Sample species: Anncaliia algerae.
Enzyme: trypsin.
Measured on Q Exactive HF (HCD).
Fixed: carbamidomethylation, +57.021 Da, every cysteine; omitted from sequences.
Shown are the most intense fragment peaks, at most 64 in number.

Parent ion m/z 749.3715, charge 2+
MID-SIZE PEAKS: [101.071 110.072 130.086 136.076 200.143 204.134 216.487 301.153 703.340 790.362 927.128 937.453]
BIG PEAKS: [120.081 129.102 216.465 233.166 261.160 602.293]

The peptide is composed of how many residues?
Its length is 13 residues.

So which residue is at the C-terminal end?
That is lysine (K).

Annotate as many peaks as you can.
204.134 = y2 +GK, 602.293 = y5 +PWD, 703.340 = y6 +T, 261.160 = b2 +IF, 129.102 = y1-H2O, 130.086 = y1-NH3, 301.153 = y3-H2O, 233.166 = a2, 120.081 = F immonium

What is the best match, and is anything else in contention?
IFSNVFSTPWDGK, probability 0.99

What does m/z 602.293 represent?
What appears at m/z 602.293 is y5, namely the last 5 residues (PWDGK), charge 1+.